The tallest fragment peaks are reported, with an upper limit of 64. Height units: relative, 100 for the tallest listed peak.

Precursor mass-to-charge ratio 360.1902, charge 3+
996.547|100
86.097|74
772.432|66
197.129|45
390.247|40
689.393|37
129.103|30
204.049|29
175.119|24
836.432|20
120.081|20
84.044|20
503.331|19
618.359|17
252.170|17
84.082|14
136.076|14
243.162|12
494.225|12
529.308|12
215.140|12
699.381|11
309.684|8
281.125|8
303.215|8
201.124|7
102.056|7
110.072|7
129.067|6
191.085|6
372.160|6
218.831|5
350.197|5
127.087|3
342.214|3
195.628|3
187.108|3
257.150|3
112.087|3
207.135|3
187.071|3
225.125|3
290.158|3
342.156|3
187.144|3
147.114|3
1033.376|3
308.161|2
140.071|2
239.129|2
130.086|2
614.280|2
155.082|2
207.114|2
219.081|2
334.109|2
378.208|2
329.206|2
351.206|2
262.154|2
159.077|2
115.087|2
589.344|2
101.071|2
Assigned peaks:
* 86.097 = Imm-L/I
* 772.432 = y7-CH4SO
* 390.247 = y3
* 689.393 = y6
* 175.119 = y1
* 836.432 = y7
* 84.044 = Imm-E-H2O
* 503.331 = y4
* 618.359 = y5
* 252.170 = y4(2+)
* 84.082 = Imm-K-NH3
* 243.162 = y4-H2O(2+)
* 215.140 = a2
* 309.684 = y5(2+)
* 303.215 = y2
* 102.056 = a1
* 372.160 = b3-H2O
* 195.628 = y3(2+)
* 112.087 = Imm-R-NH3
* 225.125 = b2-H2O
* 334.109 = internal M[Oxidation]AD
Sequences that fit:
* ELM[Oxidation]ADISKR: very high
Modifications: oxidation on M3
Monoisotopic mass: 1077.5488 Da
Precursor error: -0.1 ppm
Explained intensity: 52%
Measured neutral mass: 1077.549 Da
Residues whose order the peaks leave open: E1-L2

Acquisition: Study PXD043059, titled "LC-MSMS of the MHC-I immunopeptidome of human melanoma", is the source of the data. The sample originates from Homo sapiens. Conditions of this sample: extract: MHC class I immunoprecipitated peptides. Keep in mind that nobody digested this sample with a protease before measuring it. Mass spectrometer used: orbitrap.